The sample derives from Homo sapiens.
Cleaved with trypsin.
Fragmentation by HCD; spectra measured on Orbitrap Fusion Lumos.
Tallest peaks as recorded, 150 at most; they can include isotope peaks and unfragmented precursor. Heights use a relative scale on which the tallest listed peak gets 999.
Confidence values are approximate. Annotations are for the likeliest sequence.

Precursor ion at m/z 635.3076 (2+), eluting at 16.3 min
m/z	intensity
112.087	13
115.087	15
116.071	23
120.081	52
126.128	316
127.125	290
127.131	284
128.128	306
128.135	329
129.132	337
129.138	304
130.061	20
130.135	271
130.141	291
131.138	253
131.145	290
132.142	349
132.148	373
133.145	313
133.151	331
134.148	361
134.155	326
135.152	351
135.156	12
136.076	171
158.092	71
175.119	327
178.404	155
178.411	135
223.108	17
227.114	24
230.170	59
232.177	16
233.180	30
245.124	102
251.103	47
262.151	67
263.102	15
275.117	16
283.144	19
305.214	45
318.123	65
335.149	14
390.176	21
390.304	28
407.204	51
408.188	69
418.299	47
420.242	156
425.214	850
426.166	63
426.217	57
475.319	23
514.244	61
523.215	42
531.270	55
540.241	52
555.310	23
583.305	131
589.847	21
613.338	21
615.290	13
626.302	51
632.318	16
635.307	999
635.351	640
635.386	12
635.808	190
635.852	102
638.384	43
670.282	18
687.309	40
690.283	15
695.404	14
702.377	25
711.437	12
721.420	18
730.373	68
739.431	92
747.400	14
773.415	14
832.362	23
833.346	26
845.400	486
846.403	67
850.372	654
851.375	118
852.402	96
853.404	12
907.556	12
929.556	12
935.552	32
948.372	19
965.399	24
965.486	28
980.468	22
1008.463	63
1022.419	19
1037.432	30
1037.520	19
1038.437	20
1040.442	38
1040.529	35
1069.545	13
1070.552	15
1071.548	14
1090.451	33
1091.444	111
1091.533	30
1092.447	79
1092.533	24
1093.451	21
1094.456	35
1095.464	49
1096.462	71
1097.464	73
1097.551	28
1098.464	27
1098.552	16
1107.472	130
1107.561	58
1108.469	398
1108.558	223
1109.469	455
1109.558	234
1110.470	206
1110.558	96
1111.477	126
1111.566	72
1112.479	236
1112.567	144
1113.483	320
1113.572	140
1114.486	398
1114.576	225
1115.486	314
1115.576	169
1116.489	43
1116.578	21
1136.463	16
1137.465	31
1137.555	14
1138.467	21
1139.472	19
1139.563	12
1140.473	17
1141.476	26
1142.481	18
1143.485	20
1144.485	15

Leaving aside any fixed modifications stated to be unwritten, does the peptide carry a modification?
Yes, it bears a TMTpro tag on the N-terminus.

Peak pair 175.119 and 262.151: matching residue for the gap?
Gap 87.032: serine (S), residue mass 87.032.

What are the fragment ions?
112.09 imm R-NH3; 120.08 imm F; 126.13 reporter ion; 127.13 reporter ion; 127.13 reporter ion; 128.13 reporter ion; 128.14 reporter ion; 129.13 reporter ion; 129.14 reporter ion; 130.14 reporter ion; 130.14 reporter ion; 131.14 reporter ion; 131.15 reporter ion; 132.14 reporter ion; 132.15 reporter ion; 133.15 reporter ion; 133.15 reporter ion; 134.15 reporter ion; 134.16 reporter ion; 135.15 reporter ion; 135.16 reporter ion; 136.08 imm Y; 158.09 y1-NH3+; 175.12 y1+; 223.11 int(YS-CO); 245.12 y2-NH3+; 251.10 int(YS); 262.15 y2+; 263.10 int(FD); 305.21 whole tag; 335.15 y5-H2O++; 407.20 y3-H2O+; 408.19 y3-NH3+; 420.24 b1+; 425.21 y3+; 426.17 int(YFD); 426.22 y3+ isotope; 523.22 y4-NH3+; 540.24 y4+; 555.31 a2+; 583.31 b2+; 626.30 prec-H2O++; 635.31 prec++; 635.81 prec++ isotope; 670.28 y5-NH3+; 687.31 y5+; 702.38 a3+; 730.37 b3+; 832.36 y6-H2O+; 833.35 y6-NH3+; 845.40 b4+; 846.40 b4+ isotope; 850.37 y6+; 851.38 y6+ isotope; 980.47 a5+; 1008.46 b5+

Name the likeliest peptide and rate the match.
#1 [+304.2071]-DYFDYSR (prob. 99%)
Probable co-eluting peptide: [+304.2071]-LGYTPVC[+57.0215]R/2 at m/z 635.35, with 475.32 b2+; 531.27 y4+; 632.32 y5+; 638.38 b3+; 739.43 b4+; 852.40 y7+; 935.55 b6+